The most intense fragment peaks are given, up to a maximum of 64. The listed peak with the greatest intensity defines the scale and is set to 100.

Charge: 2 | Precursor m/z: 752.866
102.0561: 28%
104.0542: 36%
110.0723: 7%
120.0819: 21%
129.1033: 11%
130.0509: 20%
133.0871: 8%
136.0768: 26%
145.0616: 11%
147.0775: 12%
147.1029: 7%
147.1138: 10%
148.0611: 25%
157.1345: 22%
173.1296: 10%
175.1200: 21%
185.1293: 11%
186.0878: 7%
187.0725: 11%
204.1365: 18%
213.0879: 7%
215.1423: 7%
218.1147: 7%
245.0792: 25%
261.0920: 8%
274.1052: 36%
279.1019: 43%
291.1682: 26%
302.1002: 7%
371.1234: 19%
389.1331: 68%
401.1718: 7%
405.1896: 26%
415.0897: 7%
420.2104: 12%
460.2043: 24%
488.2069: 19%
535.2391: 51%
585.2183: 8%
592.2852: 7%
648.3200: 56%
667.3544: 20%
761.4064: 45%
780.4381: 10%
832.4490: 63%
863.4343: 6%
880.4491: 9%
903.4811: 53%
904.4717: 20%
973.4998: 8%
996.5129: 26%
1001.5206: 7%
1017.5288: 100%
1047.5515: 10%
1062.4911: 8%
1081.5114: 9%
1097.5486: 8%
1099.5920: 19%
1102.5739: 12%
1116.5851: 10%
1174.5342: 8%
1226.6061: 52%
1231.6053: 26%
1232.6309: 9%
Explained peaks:
102.0561  Imm-E
129.1033  y1-H2O
145.0616  b2
147.1138  y1
157.1345  int. AI-CO
185.1293  int. AI
186.0878  int. NA
187.0725  int. GE
204.1365  y2
245.0792  int. ED
274.1052  b3
291.1682  y3
302.1002  int. GED
371.1234  b4-H2O
389.1331  b4
401.1718  int. GEDV
420.2104  y4
460.2043  a5
488.2069  b5
535.2391  y5
585.2183  b6-NH3
648.3200  y6
761.4064  y7
832.4490  y8
903.4811  y9
1017.5288  y10
1116.5851  y11
1231.6053  y12
Best candidate: SGEDVNAAILDESGK, probability 0.99
Elemental formula: C61H101N17O27
Calculated mass: 1503.7053 Da
Explained intensity: 59%
Bond coverage: 13 of 14
Species: Homo sapiens

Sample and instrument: Sample origin: Homo sapiens. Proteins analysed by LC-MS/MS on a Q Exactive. Sample details: method: Q Exactive, LC-MS/MS. Fragmentation was done with HCD.